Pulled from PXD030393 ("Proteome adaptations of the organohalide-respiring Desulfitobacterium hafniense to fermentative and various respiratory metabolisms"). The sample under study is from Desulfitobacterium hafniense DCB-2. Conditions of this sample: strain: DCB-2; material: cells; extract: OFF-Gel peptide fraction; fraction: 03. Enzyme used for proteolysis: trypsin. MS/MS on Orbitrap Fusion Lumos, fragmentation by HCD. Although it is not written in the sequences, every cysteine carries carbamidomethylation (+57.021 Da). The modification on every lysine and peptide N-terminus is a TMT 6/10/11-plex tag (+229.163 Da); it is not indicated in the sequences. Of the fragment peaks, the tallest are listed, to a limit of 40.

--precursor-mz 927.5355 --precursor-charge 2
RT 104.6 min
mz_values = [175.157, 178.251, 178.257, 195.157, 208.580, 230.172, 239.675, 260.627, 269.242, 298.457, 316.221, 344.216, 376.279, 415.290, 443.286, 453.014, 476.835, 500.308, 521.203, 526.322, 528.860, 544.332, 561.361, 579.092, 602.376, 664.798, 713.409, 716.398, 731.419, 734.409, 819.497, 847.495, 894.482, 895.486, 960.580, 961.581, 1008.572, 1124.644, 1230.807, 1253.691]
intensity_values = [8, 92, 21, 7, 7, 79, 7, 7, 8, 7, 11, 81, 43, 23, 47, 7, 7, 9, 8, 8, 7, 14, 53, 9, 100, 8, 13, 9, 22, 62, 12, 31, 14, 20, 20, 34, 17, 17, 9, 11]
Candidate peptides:
  NVTW(kyn)ILYEPEK (confidence 0.90)
Mods: oxidation to kynurenine on W4
Elemental formula: C81[13C]8H138N16[15N]2O24
Calculated monoisotopic mass: 1853.0340 Da
Error: +12.1 ppm
Explained intensity: 61%
Bond coverage: 9 of 10
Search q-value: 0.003
From protein: Methyltransferase type 11 (Dhaf_0334, B8G0Y2)
Location: 120-130
Residues whose order the peaks leave open: P9-E10
Peak labels: {"230.172": "intact tag", "316.221": "a(1)", "344.216": "b(1)", "376.279": "y(1)", "415.290": "a(2)", "443.286": "b(2)", "526.322": "b(3)-H2O", "544.332": "b(3)", "602.376": "y(3)", "713.409": "y(4)-H2O", "716.398": "b(4)-H2O", "731.419": "y(4)", "734.409": "b(4)", "819.497": "a(5)", "847.495": "b(5)", "894.482": "y(5)", "960.580": "b(6)"}